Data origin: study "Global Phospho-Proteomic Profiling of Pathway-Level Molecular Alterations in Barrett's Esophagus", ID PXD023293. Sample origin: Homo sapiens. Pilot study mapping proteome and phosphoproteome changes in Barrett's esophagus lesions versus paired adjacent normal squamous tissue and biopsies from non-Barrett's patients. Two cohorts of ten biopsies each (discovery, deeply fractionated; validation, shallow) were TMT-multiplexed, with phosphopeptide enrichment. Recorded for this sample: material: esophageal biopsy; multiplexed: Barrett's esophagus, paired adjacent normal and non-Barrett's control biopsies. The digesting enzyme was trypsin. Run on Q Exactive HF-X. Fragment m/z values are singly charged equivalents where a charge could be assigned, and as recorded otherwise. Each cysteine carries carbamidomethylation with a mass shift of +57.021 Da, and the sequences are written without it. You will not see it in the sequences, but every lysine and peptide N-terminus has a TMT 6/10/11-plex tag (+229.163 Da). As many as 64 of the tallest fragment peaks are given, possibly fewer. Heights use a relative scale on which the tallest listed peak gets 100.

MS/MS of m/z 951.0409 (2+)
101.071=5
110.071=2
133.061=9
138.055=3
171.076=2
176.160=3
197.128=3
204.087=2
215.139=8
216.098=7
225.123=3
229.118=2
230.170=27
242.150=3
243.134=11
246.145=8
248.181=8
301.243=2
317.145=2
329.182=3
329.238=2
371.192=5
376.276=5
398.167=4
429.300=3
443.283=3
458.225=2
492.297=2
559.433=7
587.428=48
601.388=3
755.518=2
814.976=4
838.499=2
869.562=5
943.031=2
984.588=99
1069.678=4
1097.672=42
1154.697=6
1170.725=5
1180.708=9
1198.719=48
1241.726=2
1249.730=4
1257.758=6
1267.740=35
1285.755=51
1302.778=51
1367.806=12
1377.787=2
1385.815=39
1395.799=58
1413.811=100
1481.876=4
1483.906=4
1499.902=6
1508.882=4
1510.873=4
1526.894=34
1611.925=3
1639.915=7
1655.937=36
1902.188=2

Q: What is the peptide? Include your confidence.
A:
* KPANDITSQLEIN [0.99]

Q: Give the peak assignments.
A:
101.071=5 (imm. Q)
110.071=2 (none)
133.061=9 (y1+)
138.055=3 (none)
171.076=2 (none)
176.160=3 (none)
197.128=3 (IT-H2O internal)
204.087=2 (none)
215.139=8 (IT internal)
216.098=7 (SQ internal)
225.123=3 (LE-H2O internal)
229.118=2 (y2-NH3+)
230.170=27 (cleaved tag)
242.150=3 (QL internal)
243.134=11 (LE internal)
246.145=8 (y2+)
248.181=8 (none)
301.243=2 (none)
317.145=2 (TSQ internal)
329.182=3 (SQL internal)
329.238=2 (none)
371.192=5 (QLE internal)
376.276=5 (none)
398.167=4 (PAND internal)
429.300=3 (none)
443.283=3 (none)
458.225=2 (SQLE internal)
492.297=2 (none)
559.433=7 (a1+)
587.428=48 (b1+)
601.388=3 (none)
755.518=2 (b3+)
814.976=4 (none)
838.499=2 (none)
869.562=5 (b4+)
943.031=2 (none)
984.588=99 (b5+)
1069.678=4 (a6+)
1097.672=42 (b6+)
1154.697=6 (none)
1170.725=5 (a7+)
1180.708=9 (b7-H2O+)
1198.719=48 (b7+)
1241.726=2 (none)
1249.730=4 (none)
1257.758=6 (a8+)
1267.740=35 (b8-H2O+)
1285.755=51 (b8+)
1302.778=51 (none)
1367.806=12 (none)
1377.787=2 (none)
1385.815=39 (a9+)
1395.799=58 (b9-H2O+)
1413.811=100 (b9+)
1481.876=4 (none)
1483.906=4 (none)
1499.902=6 (none)
1508.882=4 (b10-H2O+)
1510.873=4 (none)
1526.894=34 (b10+)
1611.925=3 (none)
1639.915=7 (none)
1655.937=36 (b11+)
1902.188=2 (none)

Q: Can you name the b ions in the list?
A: b1, b3, b4, b5, b6, b7, b8, b9, b10 and b11.